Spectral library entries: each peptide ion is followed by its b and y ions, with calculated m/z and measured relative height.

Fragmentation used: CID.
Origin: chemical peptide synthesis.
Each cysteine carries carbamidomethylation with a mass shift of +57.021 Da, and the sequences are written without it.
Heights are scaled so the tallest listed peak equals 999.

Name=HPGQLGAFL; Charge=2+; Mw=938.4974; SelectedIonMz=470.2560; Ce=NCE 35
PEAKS
132.102 (Intensität 2) y1
235.119 (Intensität 101) b2
267.145 (Intensität 2) b5++
279.170 (Intensität 773) y2
292.140 (Intensität 5) b3
295.656 (Intensität 2) b6++
331.174 (Intensität 58) b7++
350.207 (Intensität 30) y3
404.709 (Intensität 883) b8++
407.229 (Intensität 65) y4
420.199 (Intensität 75) b4
520.313 (Intensität 68) y5
533.283 (Intensität 108) b5
590.305 (Intensität 50) b6
648.372 (Intensität 3) y6
661.342 (Intensität 999) b7
705.393 (Intensität 84) y7
802.446 (Intensität 2) y8
808.410 (Intensität 825) b8

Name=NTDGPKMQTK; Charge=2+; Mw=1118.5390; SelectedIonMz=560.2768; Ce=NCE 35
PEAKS
216.098 (Intensität 200) b2
248.160 (Intensität 112) y2
307.151 (Intensität 16) b6++
318.181 (Intensität 23) y5++
331.125 (Intensität 107) b3
366.707 (Intensität 28) y6++
376.219 (Intensität 85) y3
388.146 (Intensität 47) b4
395.218 (Intensität 881) y7++
436.700 (Intensität 22) b8++
452.731 (Intensität 519) y8++
487.224 (Intensität 142) b9++
503.255 (Intensität 359) y9++
507.260 (Intensität 211) y4
613.294 (Intensität 70) b6
635.354 (Intensität 74) y5
732.407 (Intensität 227) y6
744.334 (Intensität 75) b7
789.429 (Intensität 999) y7
872.393 (Intensität 144) b8
904.456 (Intensität 444) y8
973.441 (Intensität 239) b9
1005.503 (Intensität 18) y9

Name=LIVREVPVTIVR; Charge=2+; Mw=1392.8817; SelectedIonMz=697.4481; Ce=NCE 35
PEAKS
227.175 (Intensität 89) b2
274.187 (Intensität 31) y2
326.244 (Intensität 38) b3
387.271 (Intensität 37) y3
392.258 (Intensität 4) y7++
404.258 (Intensität 38) b7++
453.792 (Intensität 34) b8++
482.345 (Intensität 196) b4
488.319 (Intensität 76) y4
504.316 (Intensität 86) b9++
534.830 (Intensität 66) y9++
560.858 (Intensität 18) b10++
584.364 (Intensität 233) y10++
587.388 (Intensität 63) y5
610.392 (Intensität 23) b11++
611.388 (Intensität 235) b5
640.906 (Intensität 51) y11++
684.440 (Intensität 999) y6
710.456 (Intensität 322) b6
783.509 (Intensität 464) y7
807.509 (Intensität 14) b7
906.577 (Intensität 236) b8
912.551 (Intensität 631) y8
1007.625 (Intensität 362) b9
1068.652 (Intensität 10) y9
1120.709 (Intensität 323) b10
1167.721 (Intensität 5) y10
1219.777 (Intensität 569) b11
1280.805 (Intensität 3) y11

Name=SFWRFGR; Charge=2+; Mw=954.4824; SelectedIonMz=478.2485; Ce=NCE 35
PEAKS
175.119 (Intensität 367) y1
232.140 (Intensität 399) y2
235.108 (Intensität 307) b2
268.159 (Intensität 59) y4++
361.198 (Intensität 814) y5++
379.209 (Intensität 999) y3
391.193 (Intensität 86) b6++
421.187 (Intensität 147) b3
434.732 (Intensität 260) y6++
535.310 (Intensität 160) y4
577.288 (Intensität 454) b4
721.389 (Intensität 254) y5
724.357 (Intensität 178) b5
781.378 (Intensität 629) b6
868.458 (Intensität 6) y6

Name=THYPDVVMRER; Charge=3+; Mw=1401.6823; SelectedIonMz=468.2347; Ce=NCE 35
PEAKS
152.584 (Intensität 1) y2++
175.119 (Intensität 15) y1
230.635 (Intensität 1) y3++
239.114 (Intensität 155) b2
250.119 (Intensität 1) b4++
296.155 (Intensität 2) y4++
304.162 (Intensität 2) y2
345.689 (Intensität 2) y5++
357.166 (Intensität 1) b6++
395.224 (Intensität 219) y6++
402.177 (Intensität 97) b3
406.701 (Intensität 4) b7++
452.737 (Intensität 22) y7++
472.221 (Intensität 1) b8++
499.230 (Intensität 1) b4
501.263 (Intensität 203) y8++
550.271 (Intensität 2) b9++
582.795 (Intensität 999) y9++
591.303 (Intensität 4) y4
614.257 (Intensität 69) b5
651.325 (Intensität 10) y10++
690.372 (Intensität 4) y5
713.325 (Intensität 5) b6
789.440 (Intensität 6) y6
812.394 (Intensität 1) b7
904.467 (Intensität 1) y7
943.434 (Intensität 1) b8
1001.520 (Intensität 1) y8